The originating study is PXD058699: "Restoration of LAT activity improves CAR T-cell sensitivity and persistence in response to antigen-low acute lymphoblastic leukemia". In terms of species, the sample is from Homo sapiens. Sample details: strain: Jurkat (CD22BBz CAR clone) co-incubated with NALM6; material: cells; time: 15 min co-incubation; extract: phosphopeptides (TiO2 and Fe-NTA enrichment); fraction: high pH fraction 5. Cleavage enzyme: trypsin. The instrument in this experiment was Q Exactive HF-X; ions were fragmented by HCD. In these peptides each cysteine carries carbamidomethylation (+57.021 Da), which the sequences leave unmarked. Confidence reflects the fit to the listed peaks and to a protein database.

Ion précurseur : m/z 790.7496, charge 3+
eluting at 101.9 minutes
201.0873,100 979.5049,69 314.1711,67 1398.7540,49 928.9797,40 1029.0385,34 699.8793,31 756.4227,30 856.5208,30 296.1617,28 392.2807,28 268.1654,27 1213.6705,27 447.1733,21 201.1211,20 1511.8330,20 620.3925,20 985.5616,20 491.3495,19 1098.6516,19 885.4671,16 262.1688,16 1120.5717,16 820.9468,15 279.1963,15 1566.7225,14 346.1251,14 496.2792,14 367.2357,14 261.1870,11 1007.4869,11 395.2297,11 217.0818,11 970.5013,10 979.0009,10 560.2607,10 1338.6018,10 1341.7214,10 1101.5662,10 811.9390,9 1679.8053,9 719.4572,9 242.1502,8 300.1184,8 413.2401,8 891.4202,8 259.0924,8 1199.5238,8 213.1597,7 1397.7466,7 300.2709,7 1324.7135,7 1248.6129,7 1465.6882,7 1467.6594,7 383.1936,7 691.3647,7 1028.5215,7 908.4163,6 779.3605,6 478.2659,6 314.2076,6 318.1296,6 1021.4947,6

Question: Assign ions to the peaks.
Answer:
- 279.20: y2
- 392.28: y3
- 491.35: y4
- 620.39: y5
- 719.46: y6
- 856.52: y7
- 985.56: y8
- 1098.65: y9
- 1213.67: y10
- 1341.72: y11
- 1398.75: y12
- 699.88: y12++
- 1511.83: y13
- 756.42: y13++
- 820.95: y14++
- 885.47: y15++
- 928.98: y16++
- 979.50: y17++
- 1029.04: y18++
- 201.09: b2
- 314.17: b3
- 413.24: b4
- 261.19: y2-H2O
- 262.17: y2-NH3
- 1324.71: y11-NH3
- 691.36: y12-NH3++
- 811.94: y14-H2O++
- 970.50: y17-H2O++
- 296.16: b3-H2O
- 395.23: b4-H2O
- 496.28: b5-H2O
- 213.16: internal IV
- 217.08: internal SE
- 242.15: internal LQ
- 259.09: internal EE
- 300.12: internal TSE-H2O
- 314.21: internal IVT
- 318.13: internal TSE
- 346.13: internal SEE
- 447.17: internal TSEE

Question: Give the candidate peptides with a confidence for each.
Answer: EAIVTSEELGQDLEHVEVLQK(+4.03)
ID confidence: 99%
Other possibilities: none